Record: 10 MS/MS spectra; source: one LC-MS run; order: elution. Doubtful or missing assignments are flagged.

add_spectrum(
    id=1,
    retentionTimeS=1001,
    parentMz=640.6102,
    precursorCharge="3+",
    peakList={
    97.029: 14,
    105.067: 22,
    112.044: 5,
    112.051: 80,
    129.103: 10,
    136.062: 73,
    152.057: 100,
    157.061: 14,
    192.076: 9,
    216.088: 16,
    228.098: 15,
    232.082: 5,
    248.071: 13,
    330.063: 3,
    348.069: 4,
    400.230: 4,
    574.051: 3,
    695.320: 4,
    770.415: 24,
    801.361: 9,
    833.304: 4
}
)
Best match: SC[Carbamidomethyl]APDC[Carbamidomethyl]GGGC[Carbamidomethyl]KPATTPQR - probable
Precursor error: +0.2 ppm | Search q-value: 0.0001 | Residues the ladder does not order: S1-C2, P4-D5, C6-K11, P12-T15, P16-R18
Explained peaks:
- y3, 400.230
- y7, 770.415
- y13++, 695.320
- y15++, 801.361
- b2, 248.071

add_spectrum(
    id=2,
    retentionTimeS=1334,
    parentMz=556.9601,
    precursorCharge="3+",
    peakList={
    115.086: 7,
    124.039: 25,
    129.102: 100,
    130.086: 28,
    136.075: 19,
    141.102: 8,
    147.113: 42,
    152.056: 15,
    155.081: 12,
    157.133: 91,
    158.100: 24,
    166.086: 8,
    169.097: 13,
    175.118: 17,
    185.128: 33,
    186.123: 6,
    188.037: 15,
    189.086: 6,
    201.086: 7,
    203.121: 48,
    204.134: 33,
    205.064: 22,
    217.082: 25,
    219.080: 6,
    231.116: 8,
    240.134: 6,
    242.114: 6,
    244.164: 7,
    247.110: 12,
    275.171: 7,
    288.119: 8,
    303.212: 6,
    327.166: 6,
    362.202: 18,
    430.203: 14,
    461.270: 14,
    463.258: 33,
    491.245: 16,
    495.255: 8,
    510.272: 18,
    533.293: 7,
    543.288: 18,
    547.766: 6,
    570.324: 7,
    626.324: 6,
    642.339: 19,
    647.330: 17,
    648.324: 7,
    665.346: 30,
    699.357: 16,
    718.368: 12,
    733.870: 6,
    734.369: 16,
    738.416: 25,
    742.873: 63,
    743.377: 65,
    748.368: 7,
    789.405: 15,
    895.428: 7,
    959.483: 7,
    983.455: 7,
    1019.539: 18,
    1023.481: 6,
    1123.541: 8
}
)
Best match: ALSNGARPGSPAVESAGK - probable
Precursor error: -0.4 ppm | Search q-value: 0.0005 | Residues the ladder does not order: A1-L2, G5-V13
Explained peaks:
- y1, 147.113
- y2, 204.134
- y3, 275.171
- y4, 362.202
- y5, 491.245
- y14++, 642.339
- y15++, 699.357
- y16++, 742.873
- b2, 185.128
- y1-H2O, 129.102
- y1-NH3, 130.086
- y2-H2O, 186.123
- y16-H2O++, 733.870
- y16-NH3++, 734.369
- a2, 157.133
- a3, 244.164
- int(PGS), 242.114
- int(ESA), 288.119
- y16++ iso1, 743.377

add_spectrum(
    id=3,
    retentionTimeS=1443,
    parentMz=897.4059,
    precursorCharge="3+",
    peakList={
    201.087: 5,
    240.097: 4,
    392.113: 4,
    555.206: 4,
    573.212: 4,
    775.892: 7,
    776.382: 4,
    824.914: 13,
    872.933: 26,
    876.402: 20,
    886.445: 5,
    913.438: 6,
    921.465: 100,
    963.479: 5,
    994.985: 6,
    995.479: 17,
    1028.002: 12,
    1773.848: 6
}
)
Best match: AEEQDEM[Oxidation]PPPPARPNEPAAQSQER - probable
Precursor error: -3.0 ppm | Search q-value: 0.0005 | Residues the ladder does not order: A1-E2, E3-D5, P11-E16, P17-R24
Explained peaks:
- y8, 886.445
- y14++, 775.892
- y16++, 872.933
- y17++, 921.465
- y18++, 994.985
- b2, 201.087
- b5, 573.212
- b5-H2O, 555.206
- int(DEM[Oxidation]), 392.113

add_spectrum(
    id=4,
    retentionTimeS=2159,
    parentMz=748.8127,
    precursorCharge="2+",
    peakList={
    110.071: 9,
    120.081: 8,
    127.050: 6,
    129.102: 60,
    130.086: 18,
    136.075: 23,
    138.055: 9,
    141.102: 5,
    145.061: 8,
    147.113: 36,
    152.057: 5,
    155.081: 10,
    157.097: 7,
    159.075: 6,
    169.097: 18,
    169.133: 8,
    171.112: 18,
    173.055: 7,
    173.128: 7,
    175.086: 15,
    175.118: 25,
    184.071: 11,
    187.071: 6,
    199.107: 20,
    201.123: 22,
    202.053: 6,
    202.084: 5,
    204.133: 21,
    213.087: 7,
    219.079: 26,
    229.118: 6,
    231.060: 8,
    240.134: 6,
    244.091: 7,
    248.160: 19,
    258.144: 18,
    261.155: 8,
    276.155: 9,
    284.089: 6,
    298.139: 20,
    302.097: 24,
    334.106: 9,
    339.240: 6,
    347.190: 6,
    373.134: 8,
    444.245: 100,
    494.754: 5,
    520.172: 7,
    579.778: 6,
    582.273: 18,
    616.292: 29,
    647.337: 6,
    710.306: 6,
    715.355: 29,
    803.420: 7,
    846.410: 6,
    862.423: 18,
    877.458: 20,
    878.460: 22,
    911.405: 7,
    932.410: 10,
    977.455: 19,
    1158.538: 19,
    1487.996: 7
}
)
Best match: DGEAM[Oxidation]DFVGDPAEK - confident
Precursor error: -1.9 ppm | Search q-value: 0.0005 | Residues the ladder does not order: D1-G2, G9-D10
Explained peaks:
- y1, 147.113
- y2, 276.155
- y3, 347.190
- y4, 444.245
- y6, 616.292
- y7, 715.355
- y8, 862.423
- y9, 977.455
- b2, 173.055
- b3, 302.097
- b4, 373.134
- b5, 520.172
- y1-H2O, 129.102
- y1-NH3, 130.086
- y2-H2O, 258.144
- b3-H2O, 284.089
- a2, 145.061
- int(PAE), 298.139
- int(AM[Oxidation]D), 334.106
- F immonium, 120.081

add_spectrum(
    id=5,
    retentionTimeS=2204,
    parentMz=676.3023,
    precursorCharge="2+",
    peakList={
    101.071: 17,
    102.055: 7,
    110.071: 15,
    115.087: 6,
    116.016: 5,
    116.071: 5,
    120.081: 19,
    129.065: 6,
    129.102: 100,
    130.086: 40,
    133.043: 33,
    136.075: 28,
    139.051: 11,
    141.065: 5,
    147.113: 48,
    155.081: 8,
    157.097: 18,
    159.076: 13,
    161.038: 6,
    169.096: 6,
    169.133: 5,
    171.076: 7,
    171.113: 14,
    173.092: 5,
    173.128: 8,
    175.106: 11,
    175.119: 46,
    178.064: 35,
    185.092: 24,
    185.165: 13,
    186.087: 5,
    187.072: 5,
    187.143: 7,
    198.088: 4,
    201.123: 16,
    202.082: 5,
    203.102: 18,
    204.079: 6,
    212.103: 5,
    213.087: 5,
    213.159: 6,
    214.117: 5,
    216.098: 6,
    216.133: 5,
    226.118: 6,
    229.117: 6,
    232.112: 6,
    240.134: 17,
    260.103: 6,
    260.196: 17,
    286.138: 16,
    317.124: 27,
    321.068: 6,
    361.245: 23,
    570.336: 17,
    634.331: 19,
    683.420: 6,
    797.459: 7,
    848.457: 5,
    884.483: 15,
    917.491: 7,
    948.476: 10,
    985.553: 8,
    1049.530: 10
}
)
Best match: C[Carbamidomethyl]C[Carbamidomethyl]NNDDIVTLK - confident
Precursor error: -0.5 ppm | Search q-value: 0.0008 | Residues the ladder does not order: N4-V8
Explained peaks:
- y1, 147.113
- y2, 260.196
- y3, 361.245
- y8, 917.491
- b2, 321.068
- y1-H2O, 129.102
- y1-NH3, 130.086
- a1, 133.043

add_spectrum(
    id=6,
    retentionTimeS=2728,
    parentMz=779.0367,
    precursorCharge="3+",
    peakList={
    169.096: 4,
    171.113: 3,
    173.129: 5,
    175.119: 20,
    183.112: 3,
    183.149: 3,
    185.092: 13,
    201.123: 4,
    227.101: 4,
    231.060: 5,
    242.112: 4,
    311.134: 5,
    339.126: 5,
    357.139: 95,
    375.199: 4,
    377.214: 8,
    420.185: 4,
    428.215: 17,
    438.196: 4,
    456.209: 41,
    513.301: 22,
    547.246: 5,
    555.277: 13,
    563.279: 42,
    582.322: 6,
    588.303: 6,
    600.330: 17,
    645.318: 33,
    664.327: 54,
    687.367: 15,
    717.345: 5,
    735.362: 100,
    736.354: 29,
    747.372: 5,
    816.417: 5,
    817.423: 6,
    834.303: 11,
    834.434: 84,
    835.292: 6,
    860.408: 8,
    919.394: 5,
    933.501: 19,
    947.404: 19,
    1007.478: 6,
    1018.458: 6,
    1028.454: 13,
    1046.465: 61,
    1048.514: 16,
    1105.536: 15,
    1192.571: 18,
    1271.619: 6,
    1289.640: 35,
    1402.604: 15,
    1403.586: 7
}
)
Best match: DDESSKGDLVPSGDVVATGETTR - confident
Precursor error: +2.6 ppm | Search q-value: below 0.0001 | Residues the ladder does not order: E3-D8, G19-E20
Explained peaks:
- y1, 175.119
- y3, 377.214
- y5, 563.279
- y6, 664.327
- y7, 735.362
- y8, 834.434
- y9, 933.501
- y10, 1048.514
- y11, 1105.536
- y12, 1192.571
- y13, 1289.640
- y13++, 645.318
- b2, 231.060
- b8, 834.303
- b9, 947.404
- b10, 1046.465
- b14, 1402.604
- y7-H2O, 717.345
- y8-H2O, 816.417
- y13-H2O, 1271.619
- b10-H2O, 1028.454
- int(VA), 171.113
- int(PS), 185.092
- int(PSG), 242.112
- int(PSGD), 357.139
- int(PSGDV), 456.209
- int(PSGDVV), 555.277

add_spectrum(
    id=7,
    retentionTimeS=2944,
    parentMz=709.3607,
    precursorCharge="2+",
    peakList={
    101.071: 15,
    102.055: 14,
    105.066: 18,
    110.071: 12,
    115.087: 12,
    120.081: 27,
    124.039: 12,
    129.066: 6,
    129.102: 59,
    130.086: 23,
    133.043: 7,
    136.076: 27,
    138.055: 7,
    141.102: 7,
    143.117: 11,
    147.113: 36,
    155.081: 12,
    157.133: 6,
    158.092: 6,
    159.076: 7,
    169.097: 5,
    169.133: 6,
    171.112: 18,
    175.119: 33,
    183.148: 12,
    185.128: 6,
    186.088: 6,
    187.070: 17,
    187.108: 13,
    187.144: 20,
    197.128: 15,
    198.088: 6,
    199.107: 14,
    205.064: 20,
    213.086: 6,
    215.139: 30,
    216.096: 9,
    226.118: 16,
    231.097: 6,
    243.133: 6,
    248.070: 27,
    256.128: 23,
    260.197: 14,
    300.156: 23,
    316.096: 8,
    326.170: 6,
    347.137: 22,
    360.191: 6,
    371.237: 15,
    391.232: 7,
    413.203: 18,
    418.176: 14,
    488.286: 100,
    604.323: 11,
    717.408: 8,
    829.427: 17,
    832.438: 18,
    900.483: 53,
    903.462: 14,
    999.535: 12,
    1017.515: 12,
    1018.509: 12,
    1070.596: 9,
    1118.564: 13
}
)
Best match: IEGM[Oxidation]APTVDPPFK - probable
Precursor error: +7.7 ppm | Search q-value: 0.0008 | Residues the ladder does not order: I1-E2, M4-A5, P6-D9, P11-F12
Explained peaks:
- y1, 147.113
- y3, 391.232
- y4, 488.286
- y8, 900.483
- y10, 1118.564
- b2, 243.133
- b3, 300.156
- y1-H2O, 129.102
- y1-NH3, 130.086
- a2, 215.139
- int(PTVD), 413.203
- E immonium, 102.055
- F immonium, 120.081

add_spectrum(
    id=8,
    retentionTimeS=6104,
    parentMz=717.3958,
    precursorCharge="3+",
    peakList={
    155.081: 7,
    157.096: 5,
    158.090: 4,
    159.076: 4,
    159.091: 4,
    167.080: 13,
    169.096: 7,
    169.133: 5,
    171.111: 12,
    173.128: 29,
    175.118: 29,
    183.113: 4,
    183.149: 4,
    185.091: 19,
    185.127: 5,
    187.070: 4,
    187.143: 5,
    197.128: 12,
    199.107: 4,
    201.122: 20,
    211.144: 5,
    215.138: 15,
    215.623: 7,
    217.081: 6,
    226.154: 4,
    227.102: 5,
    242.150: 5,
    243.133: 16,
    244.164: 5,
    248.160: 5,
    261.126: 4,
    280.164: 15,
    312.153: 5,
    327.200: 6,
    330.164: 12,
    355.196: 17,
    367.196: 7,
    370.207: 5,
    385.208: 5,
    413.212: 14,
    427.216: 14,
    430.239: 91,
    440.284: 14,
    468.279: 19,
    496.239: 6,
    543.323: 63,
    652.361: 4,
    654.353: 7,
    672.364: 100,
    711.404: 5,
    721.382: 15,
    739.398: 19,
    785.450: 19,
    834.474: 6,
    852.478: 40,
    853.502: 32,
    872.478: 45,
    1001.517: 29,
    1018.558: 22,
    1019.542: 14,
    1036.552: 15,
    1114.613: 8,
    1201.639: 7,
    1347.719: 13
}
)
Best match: LPSGLPSSLPSLESIELPTGR - confident
Precursor error: +1.2 ppm | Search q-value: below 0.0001 | Residues the ladder does not order: L1-P2, S3-G4, P6-S7, P18-G20
Explained peaks:
- y1, 175.118
- y4, 430.239
- y4++, 215.623
- y5, 543.323
- y6, 672.364
- y7, 785.450
- y8, 872.478
- y9, 1001.517
- y10, 1114.613
- y11, 1201.639
- b2, 211.144
- b4, 355.196
- b5, 468.279
- b7, 652.361
- b8, 739.398
- b9, 852.478
- b11, 1036.552
- y1-NH3, 158.090
- y4-NH3, 413.212
- y6-H2O, 654.353
- b3-H2O, 280.164
- b8-H2O, 721.382
- b9-H2O, 834.474
- b11-H2O, 1018.558
- b14-H2O, 1347.719
- a2, 183.149
- a4, 327.200
- a5, 440.284
- a8, 711.404
- int(PS-CO), 157.096
- int(TG), 159.076
- int(PS-H2O), 167.080
- int(GL), 171.111
- int(SL-CO), 173.128
- int(SL-H2O), 183.113
- int(PS), 185.091
- int(PT), 199.107
- int(SL), 201.122
- int(LE-CO), 215.138
- int(ES), 217.081
- int(LE), 243.133
- int(SLE-H2O), 312.153
- int(SLE), 330.164
- int(LPSS), 385.208
- int(PSLE), 427.216

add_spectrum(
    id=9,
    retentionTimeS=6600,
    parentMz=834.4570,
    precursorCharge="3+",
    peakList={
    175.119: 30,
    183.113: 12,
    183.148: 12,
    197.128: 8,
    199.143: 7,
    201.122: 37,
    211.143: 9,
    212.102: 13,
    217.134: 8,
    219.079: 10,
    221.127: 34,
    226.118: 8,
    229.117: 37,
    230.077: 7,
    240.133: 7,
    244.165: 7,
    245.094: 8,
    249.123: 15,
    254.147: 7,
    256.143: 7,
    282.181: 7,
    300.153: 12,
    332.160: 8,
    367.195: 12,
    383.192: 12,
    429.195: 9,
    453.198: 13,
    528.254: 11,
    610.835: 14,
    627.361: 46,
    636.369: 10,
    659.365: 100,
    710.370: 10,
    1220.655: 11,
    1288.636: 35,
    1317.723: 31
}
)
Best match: EVVEAVTILETPPM[Oxidation]QIVGLVGYK - possible
Explained peaks:
- y3, 367.195
- y6, 636.369
- y11, 1220.655
- y11++, 610.835
- y12, 1317.723
- y12++, 659.365
- b2, 229.117
- y12-CH4SO++, 627.361
- b7-H2O, 710.370
- a2, 201.122
- int(VV), 199.143
- int(PM[Oxidation]), 245.094
- int(VEA), 300.153

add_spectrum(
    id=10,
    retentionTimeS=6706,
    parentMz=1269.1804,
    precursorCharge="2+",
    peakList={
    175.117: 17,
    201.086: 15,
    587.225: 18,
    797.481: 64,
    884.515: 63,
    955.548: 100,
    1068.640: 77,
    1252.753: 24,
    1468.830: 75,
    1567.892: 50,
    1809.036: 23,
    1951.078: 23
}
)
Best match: AEGEAEAAQLVSEALIASPALVELR - probable
Precursor error: +3.1 ppm | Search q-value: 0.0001 | Residues the ladder does not order: A1-E2, G3-E6, Q9-L10, S12-E13, A14-L15, P19-L24
Explained peaks:
- y1, 175.117
- y7, 797.481
- y8, 884.515
- y9, 955.548
- y10, 1068.640
- y12, 1252.753
- y14, 1468.830
- y15, 1567.892
- y17, 1809.036
- b2, 201.086
- b6, 587.225

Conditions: The sample was obtained from Phaeocystis antarctica. The study examines how the Antarctic haptophyte Phaeocystis antarctica responds to a matrix of iron and vitamin B12 conditions, testing whether it requires B12. Cultures were analysed by label-free shotgun proteomics with proteogenomics, which detected a B12-independent methionine synthase fusion protein (MetE-fusion). The sample was digested using trypsin. Mass spectrometer: Q Exactive.